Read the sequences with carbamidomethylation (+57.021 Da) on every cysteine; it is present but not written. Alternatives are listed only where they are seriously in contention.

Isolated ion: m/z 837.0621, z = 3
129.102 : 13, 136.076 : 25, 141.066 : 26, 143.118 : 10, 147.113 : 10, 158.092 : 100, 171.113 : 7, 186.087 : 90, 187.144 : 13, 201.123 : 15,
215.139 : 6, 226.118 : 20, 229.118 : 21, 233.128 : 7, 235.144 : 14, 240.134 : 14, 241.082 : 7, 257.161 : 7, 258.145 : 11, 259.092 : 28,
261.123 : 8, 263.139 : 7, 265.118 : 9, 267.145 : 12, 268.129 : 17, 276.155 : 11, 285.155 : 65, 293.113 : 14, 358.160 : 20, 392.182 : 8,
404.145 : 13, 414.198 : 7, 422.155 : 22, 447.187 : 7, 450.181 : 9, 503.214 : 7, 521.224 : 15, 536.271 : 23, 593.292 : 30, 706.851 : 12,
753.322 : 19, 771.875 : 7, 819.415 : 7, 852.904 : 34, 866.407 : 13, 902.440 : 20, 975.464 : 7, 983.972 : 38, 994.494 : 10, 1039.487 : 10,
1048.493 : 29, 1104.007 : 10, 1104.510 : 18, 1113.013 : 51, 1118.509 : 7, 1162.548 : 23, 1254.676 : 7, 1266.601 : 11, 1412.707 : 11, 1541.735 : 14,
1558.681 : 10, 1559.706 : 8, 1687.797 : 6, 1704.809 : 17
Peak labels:
147.113,y1 +K
276.155,y2 +E
536.271,y4 +PY
593.292,y5 +G
753.322,y6 +C
866.407,y7 +L
994.494,y8 +K
1412.707,y11 +FRD
706.851,y11^2
1541.735,y12 +E
1704.809,y13 +Y
852.904,y13^2
902.440,y14^2 +V
983.972,y15^2 +Y
1048.493,y16^2 +E
1113.013,y17^2 +E
1162.548,y18^2 +V
186.087,b2 +NA
285.155,b3 +V
414.198,b4 +E
129.102,y1-18
258.145,y2-18
975.464,y15-17^2
1039.487,y16-18^2
1104.007,y17-18^2
1104.510,y17-17^2
267.145,b3-18
268.129,b3-17
158.092,a2
257.161,a3
143.118,int. AV-28
171.113,int. AV
201.123,int. VE-28
229.118,int. VE
233.128,int. PY-28
235.144,int. YV-28
241.082,int. EE-18
259.092,int. EE
261.123,int. PY
263.139,int. YV
265.118,int. EY-28
293.113,int. EY
358.160,int. VEE
392.182,int. EYV
404.145,int. EEY-18
422.155,int. EEY
447.187,int. GPYE
521.224,int. VEEY
136.076,imm(Y)
Candidates: {"NAVEEYVYEFRDKLCGPYEK": 0.99}
Calculated monoisotopic mass: 2508.1631 Da
Precursor mass error: +0.5 ppm
Explained intensity: 86%
Species: Homo sapiens
Measured neutral mass: 2508.164 Da
Residues the ladder does not order: N1-A2, F10-D12, P17-Y18

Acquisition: Species sampled: Homo sapiens. Sample conditions: clinical group: histologically normal; time: fetal; material: ovary; extract: basic reversed-phase peptide fractionation; method: basic reversed-phase fractionation, LTQ Orbitrap Elite; fraction: 16. Enzyme used for proteolysis: trypsin. The spectra were recorded with HCD fragmentation.